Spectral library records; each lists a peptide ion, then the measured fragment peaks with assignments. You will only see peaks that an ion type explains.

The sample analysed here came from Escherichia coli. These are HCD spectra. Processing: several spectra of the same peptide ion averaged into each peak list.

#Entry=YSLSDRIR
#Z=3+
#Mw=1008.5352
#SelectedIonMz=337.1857
[646.364, 0.016][y(5)]  [629.337, 0.123][y(5)-NH3]
[628.354, 0.017][y(5)-H2O]  [542.308, 0.030][y(4)-NH3]
[427.277, 0.015][y(3)-NH3]  [423.743, 0.432][y(7)++]
[414.737, 0.034][y(7)-H2O++]  [380.228, 0.159][y(6)++]
[371.223, 0.013][y(6)-H2O++]  [323.685, 0.074][y(5)++]
[288.202, 0.021][y(2)]  [280.169, 0.019][y(4)++]
[223.108, 0.049][a(2)]  [222.656, 0.183][y(3)++]
[175.119, 0.173][y(1)]  [158.093, 0.015][y(1)-NH3]
[136.076, 1.000][Y immonium]  [112.088, 0.041][R-NH3 immonium]
[86.097, 0.317][L/I immonium]
Probability: 99%

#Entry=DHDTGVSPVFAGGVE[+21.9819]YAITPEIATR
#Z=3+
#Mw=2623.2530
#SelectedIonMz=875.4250
[1186.593, 0.708][y(23)++]  [1177.589, 0.096][y(23)-H2O++]
[1134.618, 0.302][y(10)]  [1129.081, 0.509][y(22)++]
[1078.554, 0.346][y(21)++]  [1000.512, 0.379][y(19)++]
[971.554, 0.369][y(9)]  [956.997, 0.234][y(18)++]
[900.518, 0.396][y(8)]  [787.433, 0.513][y(7)]
[745.836, 0.145][b(15)++]  [737.329, 0.167][b(15)-H2O++ isotope]
[736.831, 0.115][b(15)-H2O++]  [686.384, 0.730][y(6)]
[669.361, 0.097][y(6)-NH3]  [607.252, 0.090][b(6)-H2O]
[589.334, 0.103][y(5)]  [508.182, 0.132][b(5)-H2O]
[460.289, 0.322][y(4)]  [368.120, 0.523][b(3)]
[350.109, 0.286][b(3)-H2O]  [347.205, 0.104][y(3)]
[343.697, 0.135][y(6)++]  [340.188, 0.098][internal-PEI]
[274.104, 0.104][internal-DTG]  [253.092, 0.328][b(2)]
[243.134, 0.159][internal-EI]  [235.107, 0.077][internal-YA]
[227.102, 0.178][internal-PE]  [225.099, 1.000][a(2)]
[215.139, 0.185][internal-IT]  [199.109, 0.101][internal-TP]
[197.128, 0.136][internal-PV]  [187.145, 0.139][internal-IT-CO]
[187.108, 0.108][internal-VS]  [185.093, 0.108][internal-SP]
[175.119, 0.649][y(1)]  [171.113, 0.115][internal-TP-CO]
[169.134, 0.108][internal-PV-CO]  [158.093, 0.099][y(1)-NH3]
[157.098, 0.106][internal-GV]  [136.076, 0.535][Y immonium]
[129.102, 0.529][internal-GV-CO]  [120.081, 0.459][F immonium]
[112.087, 0.087][R-NH3 immonium]  [110.071, 0.550][H immonium]
[102.055, 0.132][E immonium]
Probability: 99%